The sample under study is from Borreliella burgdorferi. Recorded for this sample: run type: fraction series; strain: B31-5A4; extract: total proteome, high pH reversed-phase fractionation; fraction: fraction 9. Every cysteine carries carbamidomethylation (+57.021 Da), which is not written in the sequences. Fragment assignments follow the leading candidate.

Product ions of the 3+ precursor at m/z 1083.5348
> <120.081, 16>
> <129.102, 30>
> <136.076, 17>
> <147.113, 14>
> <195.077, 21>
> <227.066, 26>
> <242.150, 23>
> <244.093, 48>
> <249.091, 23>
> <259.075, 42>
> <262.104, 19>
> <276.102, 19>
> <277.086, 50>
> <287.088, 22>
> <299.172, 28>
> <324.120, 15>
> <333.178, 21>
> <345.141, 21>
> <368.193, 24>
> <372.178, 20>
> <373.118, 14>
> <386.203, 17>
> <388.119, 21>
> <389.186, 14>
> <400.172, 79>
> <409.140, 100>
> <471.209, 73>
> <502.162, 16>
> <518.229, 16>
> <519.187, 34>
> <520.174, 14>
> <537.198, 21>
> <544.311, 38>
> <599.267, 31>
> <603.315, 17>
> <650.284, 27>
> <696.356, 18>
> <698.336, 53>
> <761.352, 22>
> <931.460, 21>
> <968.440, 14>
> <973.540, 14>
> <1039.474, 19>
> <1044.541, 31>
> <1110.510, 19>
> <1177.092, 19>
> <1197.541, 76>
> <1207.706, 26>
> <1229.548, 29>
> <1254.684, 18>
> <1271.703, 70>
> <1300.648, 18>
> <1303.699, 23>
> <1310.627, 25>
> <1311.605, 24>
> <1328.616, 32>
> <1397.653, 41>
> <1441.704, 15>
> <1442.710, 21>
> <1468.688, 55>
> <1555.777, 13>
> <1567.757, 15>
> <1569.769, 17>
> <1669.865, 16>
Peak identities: no assignments
Candidate: unassigned